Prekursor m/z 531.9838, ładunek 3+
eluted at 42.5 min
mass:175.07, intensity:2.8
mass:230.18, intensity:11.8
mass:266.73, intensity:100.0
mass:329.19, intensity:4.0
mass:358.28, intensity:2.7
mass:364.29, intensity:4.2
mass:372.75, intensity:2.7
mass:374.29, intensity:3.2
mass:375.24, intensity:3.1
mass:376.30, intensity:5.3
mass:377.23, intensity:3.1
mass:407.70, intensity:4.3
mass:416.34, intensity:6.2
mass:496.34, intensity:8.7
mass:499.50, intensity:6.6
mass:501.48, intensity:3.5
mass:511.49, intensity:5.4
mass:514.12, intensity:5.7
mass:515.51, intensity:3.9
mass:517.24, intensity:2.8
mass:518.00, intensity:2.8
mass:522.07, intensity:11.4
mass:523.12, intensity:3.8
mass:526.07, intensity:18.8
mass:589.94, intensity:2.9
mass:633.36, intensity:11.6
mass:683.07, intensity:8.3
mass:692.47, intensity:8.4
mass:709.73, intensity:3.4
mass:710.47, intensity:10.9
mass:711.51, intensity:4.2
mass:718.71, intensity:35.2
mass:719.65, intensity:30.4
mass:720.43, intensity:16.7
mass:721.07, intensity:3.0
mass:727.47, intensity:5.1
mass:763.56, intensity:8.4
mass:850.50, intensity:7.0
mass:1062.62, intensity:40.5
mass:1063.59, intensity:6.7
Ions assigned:
  266.73 y2^2+
  1062.62 b8
  526.07 prec-H2O^3+
  633.36 y9^2+
  710.47 b9^2+
  692.47 b4
  763.56 b5
  850.50 b6
  1063.59 b8 iso1
  511.49 b3-H2O
  727.47 y4-NH3
  329.19 b1
  501.48 a3
  589.94 y8^2+
  175.07 y1
  372.75 y4^2+
Likeliest peptide: (+229.16)-VSIYASPDK(+229.16)R (prob. 0.99)
Formula: C66[13C]8H122N16[15N]2O20; Calculated monoisotopic mass: 1592.9292 Da; Precursor mass error: +0.2 ppm; Matched intensity: 56%; Bonds covered: 7 of 9; Protein's organism: Homo sapiens; Order not fixed by the main ion series: I3-Y4, P7-D8

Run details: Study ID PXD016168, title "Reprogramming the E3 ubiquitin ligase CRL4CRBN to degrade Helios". Organism: Homo sapiens. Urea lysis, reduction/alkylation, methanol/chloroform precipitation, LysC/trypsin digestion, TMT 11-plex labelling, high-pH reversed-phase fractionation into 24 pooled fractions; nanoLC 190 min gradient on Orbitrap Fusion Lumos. Recorded for this sample: run type: fraction series; strain: Jurkat; material: cells; health: T-cell acute lymphoblastic leukemia cell line; time: 4 hours; tmt channels: vehicle (DMSO) x3, ALV1 1 µM, ALV2 1 µM; fraction: 10. Proteins were cut into peptides with trypsin. Mass spectrometer Orbitrap Fusion Lumos, fragmentation CID. Low-resolution MS/MS; allow 0.5 m/z on fragment masses.